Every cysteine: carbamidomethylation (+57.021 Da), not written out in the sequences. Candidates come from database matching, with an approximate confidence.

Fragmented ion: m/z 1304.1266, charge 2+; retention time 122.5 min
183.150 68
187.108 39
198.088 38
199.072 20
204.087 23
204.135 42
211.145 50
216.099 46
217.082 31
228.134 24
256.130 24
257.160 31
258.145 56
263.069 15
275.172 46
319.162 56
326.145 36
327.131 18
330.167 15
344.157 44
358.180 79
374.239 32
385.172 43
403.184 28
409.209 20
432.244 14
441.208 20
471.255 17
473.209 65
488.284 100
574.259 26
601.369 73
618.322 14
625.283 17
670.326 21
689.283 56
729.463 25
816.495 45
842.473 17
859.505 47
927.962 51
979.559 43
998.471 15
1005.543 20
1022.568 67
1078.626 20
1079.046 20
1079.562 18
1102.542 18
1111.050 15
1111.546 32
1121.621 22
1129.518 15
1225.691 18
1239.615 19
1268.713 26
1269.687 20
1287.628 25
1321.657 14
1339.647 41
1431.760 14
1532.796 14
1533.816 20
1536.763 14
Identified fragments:
275.17  y_2 +QK
374.24  y_3 +V
488.28  y_4 +N
601.37  y_5 +L
859.51  y_7 +SK[Carbamyl]
1022.57  y_8 +Y
1121.62  y_9 +V
1268.71  y_10 +F
1431.76  y_11 +Y
216.10  b_2 +NT
344.16  b_3 +Q
441.21  b_4 +P
257.16  y_2-18
258.15  y_2-17
471.26  y_4-17
842.47  y_7-17
1005.54  y_8-17
198.09  b_2-18
199.07  b_2-17
326.15  b_3-18
327.13  b_3-17
358.18  int(PIM[Oxidation])
473.21  int(PIM[Oxidation]D)
574.26  int(PIM[Oxidation]DT)
689.28  int(PIM[Oxidation]DTD)
Potential peptides:
1. NTQPIM[Oxidation]DTDGSYFVYSK[Carbamyl]LNVQK (prob. 40%)
2. something unlisted (prob. 60%)
Measured neutral mass: 2606.239 Da

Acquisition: The protease used was trypsin. Which instrument and fragmentation? Q Exactive HF and HCD.